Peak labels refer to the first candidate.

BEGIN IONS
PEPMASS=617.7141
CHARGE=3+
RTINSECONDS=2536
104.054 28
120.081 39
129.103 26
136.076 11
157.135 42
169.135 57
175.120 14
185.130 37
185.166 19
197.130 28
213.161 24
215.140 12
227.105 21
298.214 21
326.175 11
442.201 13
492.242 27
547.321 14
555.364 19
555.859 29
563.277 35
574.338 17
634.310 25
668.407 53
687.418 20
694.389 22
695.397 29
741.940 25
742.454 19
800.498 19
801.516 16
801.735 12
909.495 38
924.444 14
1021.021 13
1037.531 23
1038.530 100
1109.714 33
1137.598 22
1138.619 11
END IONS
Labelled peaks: 574.34 -> y6, 687.42 -> y7 +L, 800.50 -> y8 +L, 1109.71 -> y11 +PLV, 555.36 -> y11^2, 668.41 -> y13^2 +PE, 741.94 -> y14^2 +F, 185.13 -> b2 +AL, 298.21 -> b3 +L, 129.10 -> y1-H2O, 157.14 -> a2, 120.08 -> imm F
Call: ALLAFPEPLVLLAGGKNK
Assignment confidence: 90%
Alternative assignments: none in contention
Mods: none; Molecular formula: C88H147N21O22; Calculated mass: 1850.1030 Da; Mass error: +9.5 ppm; Intensity explained: 34%; Cleavages seen: 8 of 17; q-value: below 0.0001; Protein: UDP-N-acetylmuramoylalanine--D-glutamate ligase (murD, A0A8S0X6Y9); Taxon: Acididesulfobacillus acetoxydans; Measured neutral mass: 1850.120 Da

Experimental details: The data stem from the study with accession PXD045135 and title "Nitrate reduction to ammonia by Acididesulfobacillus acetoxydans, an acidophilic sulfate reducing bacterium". Organism(s): Acididesulfobacillus acetoxydans. Cells sonicated, proteins reduced, alkylated, captured by protein aggregation capture, trypsin digested, C8 cleanup; nanoLC EASY-nLC1000 C18 50 min gradient, Orbitrap Exploris 480 DDA, MaxQuant LFQ. Proteins were subjected to digestion with trypsin. Which instrument and fragmentation? Orbitrap Exploris 480 and HCD.